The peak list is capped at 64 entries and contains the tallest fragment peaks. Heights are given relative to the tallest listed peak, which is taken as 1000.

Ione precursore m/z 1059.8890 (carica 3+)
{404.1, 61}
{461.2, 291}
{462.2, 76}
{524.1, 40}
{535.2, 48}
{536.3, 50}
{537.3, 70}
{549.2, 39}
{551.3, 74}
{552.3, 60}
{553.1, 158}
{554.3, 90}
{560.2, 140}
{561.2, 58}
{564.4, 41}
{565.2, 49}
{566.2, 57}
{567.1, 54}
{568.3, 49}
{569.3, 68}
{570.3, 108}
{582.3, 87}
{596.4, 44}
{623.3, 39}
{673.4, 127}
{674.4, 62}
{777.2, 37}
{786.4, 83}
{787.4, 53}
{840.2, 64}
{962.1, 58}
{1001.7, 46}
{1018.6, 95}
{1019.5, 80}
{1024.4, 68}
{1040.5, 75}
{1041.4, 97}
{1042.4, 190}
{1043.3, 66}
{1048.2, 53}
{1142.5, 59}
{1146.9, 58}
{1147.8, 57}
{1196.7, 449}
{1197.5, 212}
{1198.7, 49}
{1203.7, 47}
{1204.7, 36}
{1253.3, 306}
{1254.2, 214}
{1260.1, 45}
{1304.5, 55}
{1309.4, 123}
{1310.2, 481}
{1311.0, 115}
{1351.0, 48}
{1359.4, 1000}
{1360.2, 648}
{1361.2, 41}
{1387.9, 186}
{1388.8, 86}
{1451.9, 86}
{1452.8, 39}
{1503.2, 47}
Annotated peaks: 404.1 -> y4, 461.2 -> y5 +G, 560.2 -> y6 +V, 673.4 -> y7 +L, 786.4 -> y8 +I, 1142.5 -> y11 +EQV, 1018.6 -> b10, 962.1 -> b18^2+, 1196.7 -> b22^2+, 1253.3 -> b23^2+ +I, 1309.4 -> b24^2+ +L, 1359.4 -> b25^2+ +V, 1387.9 -> b26^2+ +G, 1451.9 -> b28^2+ +GA, 462.2 -> y5 iso1, 561.2 -> y6 iso1, 674.4 -> y7 iso1, 787.4 -> y8 iso1
Peptide: VPGPVQQALQSAQM(ox)NLDEIEQVILVGGATR [0.90]
Error: -1.5 ppm
Matched intensity: 44%
Cleavages seen: 9 of 29
From protein: Hypoxia up-regulated protein 1 (HYOU1, A0A9L0R567)
Taxon: Equus caballus

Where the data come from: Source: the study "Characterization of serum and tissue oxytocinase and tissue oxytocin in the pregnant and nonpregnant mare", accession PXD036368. Sample from Equus caballus. Digestion enzyme: trypsin. The data come from Orbitrap Fusion. The fragment scans are low resolution (about ±0.5 m/z).